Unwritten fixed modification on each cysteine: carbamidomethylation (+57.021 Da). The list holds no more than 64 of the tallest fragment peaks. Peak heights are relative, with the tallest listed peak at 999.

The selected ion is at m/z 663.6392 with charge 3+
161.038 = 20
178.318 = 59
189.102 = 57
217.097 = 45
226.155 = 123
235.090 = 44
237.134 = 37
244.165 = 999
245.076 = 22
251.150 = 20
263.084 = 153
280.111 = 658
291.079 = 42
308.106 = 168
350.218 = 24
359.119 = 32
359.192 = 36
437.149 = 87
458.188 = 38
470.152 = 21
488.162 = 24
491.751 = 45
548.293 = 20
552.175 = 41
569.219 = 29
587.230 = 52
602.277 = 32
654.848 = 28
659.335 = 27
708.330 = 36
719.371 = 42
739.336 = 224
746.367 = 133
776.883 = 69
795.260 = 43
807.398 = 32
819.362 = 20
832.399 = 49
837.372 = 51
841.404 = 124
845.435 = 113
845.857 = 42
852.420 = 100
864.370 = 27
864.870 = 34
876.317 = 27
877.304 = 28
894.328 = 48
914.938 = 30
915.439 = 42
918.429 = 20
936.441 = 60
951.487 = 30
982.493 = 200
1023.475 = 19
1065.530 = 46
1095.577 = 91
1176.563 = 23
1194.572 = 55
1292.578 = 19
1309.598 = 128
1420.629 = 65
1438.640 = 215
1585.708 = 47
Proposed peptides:
* CFEDENVIHVSNSVDPK, confident, 99%
Chemical formula: C84H129N23O31S
Error: +0.6 ppm
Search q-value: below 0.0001
Stretches of unproven order: N12-V14, P16-K17
Annotated peaks:
244.17  y2
280.11  a2
982.49  y9
308.11  b2
746.37  y7
841.40  y15++
226.16  y2-H2O
845.44  y8
1095.58  y10
437.15  b3
776.88  y14++
832.40  y15-H2O++
894.33  b7
491.75  y9++
795.26  b6
719.37  y13++
915.44  y16++ 13C
552.18  b4
458.19  internal-DENV
237.13  internal-HV
359.19  y3
864.87  b15-H2O++ 13C
359.12  internal-DEN
914.94  y16++
877.30  b7-NH3
654.85  y12++
659.34  y6
876.32  b7-H2O
864.37  b15-H2O++
488.16  internal-EDEN
350.22  internal-VIH
245.08  internal-ED
548.29  y10++
251.15  internal-IH

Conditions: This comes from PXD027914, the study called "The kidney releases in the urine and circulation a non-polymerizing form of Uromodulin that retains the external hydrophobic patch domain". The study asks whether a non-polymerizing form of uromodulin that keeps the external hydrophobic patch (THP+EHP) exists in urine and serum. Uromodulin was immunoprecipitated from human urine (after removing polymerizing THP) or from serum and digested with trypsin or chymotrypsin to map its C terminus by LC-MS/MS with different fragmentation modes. Experimental condition: organism: Homo sapiens; method: Orbitrap Fusion Lumos, trypsin digest, EThcD. For digestion, trypsin was used. How were the ions fragmented? By HCD.